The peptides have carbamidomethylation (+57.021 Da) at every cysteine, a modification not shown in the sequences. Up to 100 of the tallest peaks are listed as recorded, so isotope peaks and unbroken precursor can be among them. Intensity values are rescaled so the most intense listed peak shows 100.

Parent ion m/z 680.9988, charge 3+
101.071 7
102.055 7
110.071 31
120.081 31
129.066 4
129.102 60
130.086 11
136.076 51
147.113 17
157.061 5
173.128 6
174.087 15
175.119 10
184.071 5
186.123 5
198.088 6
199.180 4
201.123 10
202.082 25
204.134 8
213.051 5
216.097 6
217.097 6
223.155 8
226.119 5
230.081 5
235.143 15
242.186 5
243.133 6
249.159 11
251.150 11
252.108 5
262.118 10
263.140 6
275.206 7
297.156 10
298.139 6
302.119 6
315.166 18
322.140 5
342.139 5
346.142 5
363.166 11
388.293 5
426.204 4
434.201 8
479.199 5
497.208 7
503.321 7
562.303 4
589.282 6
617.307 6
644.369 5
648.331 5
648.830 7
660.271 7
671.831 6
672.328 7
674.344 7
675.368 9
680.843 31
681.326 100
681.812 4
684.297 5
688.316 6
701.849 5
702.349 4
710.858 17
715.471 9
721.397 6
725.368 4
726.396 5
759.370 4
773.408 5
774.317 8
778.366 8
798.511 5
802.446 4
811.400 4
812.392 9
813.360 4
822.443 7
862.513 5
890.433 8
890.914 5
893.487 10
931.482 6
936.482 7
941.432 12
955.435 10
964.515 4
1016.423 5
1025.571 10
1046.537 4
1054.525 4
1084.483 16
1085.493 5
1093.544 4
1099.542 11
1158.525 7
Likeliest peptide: HNSGTYNNQYM(ox)VLDLKK (confidence 0.99)
Modifications: oxidation on M11
Elemental formula: C88H137N25O29S
Mass error: +0.5 ppm
Bonds covered: 11 of 16
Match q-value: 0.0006
Protein match: Phospholipase B-like 1 (Plbd1, Q8VCI0)
Species: Mus musculus
Neutral mass: 2039.975 Da
Fragment annotation: 147.113 y(1), 275.206 y(2), 388.293 y(3), 503.321 y(4), 715.471 y(6), 862.513 y(7), 1025.571 y(8), 252.108 b(2), 497.208 b(5), 660.271 b(6), 774.317 b(7), 1016.423 b(9), 129.102 y(1)-H2O, 130.086 y(1)-NH3, 798.511 y(7)-CH4SO, 479.199 b(5)-H2O, 322.140 int. GTY, 101.071 Imm-Q, 110.071 Imm-H, 136.076 Imm-Y

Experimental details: Biological source: Mus musculus. The sample: genotype: wild type; material: spleen; extract: integral membrane fraction (carbonate-extracted); time: adult. Proteolysis: trypsin.